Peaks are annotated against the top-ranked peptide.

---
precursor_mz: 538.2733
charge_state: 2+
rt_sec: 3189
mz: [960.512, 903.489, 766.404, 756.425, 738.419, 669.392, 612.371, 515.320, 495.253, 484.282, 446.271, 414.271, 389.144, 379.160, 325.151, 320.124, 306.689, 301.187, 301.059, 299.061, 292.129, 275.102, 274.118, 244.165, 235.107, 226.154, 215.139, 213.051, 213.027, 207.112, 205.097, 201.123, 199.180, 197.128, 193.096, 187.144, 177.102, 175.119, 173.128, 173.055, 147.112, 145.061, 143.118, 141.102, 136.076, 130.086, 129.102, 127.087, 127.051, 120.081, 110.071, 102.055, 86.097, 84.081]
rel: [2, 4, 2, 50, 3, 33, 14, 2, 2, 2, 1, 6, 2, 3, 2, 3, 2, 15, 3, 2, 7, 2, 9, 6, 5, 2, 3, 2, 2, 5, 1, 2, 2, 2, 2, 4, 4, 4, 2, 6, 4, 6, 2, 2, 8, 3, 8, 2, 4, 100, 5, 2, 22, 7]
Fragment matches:
y1	147.11
y2	244.17
y3	301.19
y4	414.27
y5	515.32
y6	612.37
y6++	306.69
y7	669.39
y8	756.43
y9	903.49
y10	960.51
b2	173.06
b3	320.12
y1-H2O	129.10
y1-NH3	130.09
y2-H2O	226.15
y8-H2O	738.42
b4-H2O	389.14
a2	145.06
a3	292.13
int GF-CO	177.10
int TL-CO	187.14
int TL-H2O	197.13
int GF	205.10
int FS-CO	207.11
int TL	215.14
int FS	235.11
K-NH3 immonium	84.08
L/I immonium	86.10
F immonium	120.08
Suggested sequence: N(deam)GFSGPTLGPK [confident, 99%]
PTMs: deamidation on N1 | Formula: C48H74N12O16 | Mass error: -2.3 ppm | Backbone bonds with an ion: 10 of 10 | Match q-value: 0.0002 | From protein: Transgelin (DPMN_103316, A0A9D4H5V8) | Position in protein: 146-156 | Protein's organism: Dreissena polymorpha | Order taken from the database: none

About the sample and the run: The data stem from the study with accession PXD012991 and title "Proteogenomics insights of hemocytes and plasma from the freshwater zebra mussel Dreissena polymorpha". The origin of the sample is Dreissena polymorpha. Digestion enzyme: trypsin. What were the spectra measured on? Q Exactive.